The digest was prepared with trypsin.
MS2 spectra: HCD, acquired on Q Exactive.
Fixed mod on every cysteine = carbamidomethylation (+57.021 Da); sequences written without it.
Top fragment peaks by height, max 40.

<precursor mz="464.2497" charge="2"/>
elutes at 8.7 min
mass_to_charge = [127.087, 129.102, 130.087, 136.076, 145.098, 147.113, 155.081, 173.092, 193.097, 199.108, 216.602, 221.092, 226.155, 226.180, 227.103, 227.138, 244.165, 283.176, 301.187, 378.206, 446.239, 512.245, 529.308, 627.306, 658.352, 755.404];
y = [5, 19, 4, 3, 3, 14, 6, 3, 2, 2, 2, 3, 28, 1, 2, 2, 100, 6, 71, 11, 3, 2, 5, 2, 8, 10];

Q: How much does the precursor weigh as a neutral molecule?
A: A neutral mass of 926.485 Da follows from (m/z − 1.00728) × 2.

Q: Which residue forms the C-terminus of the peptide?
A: That is lysine (K).

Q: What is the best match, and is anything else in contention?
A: ATPEERPK
Confidence in the match: secure

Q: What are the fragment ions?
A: 129.102: y1-H2O | 130.087: y1-NH3 | 145.098: a2 | 147.113: y1 | 155.081: b2-H2O | 173.092: b2 | 199.108: TP internal | 226.155: y2-H2O | 227.103: PE internal | 227.138: y2-NH3 | 244.165: y2 | 378.206: y6 2+ | 512.245: PEER internal | 529.308: y4 | 658.352: y5 | 755.404: y6

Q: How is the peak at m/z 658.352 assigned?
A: The annotation at m/z 658.352 is y5, which stands for the last 5 residues (EERPK), charge 1+.

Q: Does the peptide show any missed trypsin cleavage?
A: Missed sites: 0.

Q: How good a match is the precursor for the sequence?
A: Since the calculated m/z is 464.2483, the error works out to +2.9 ppm.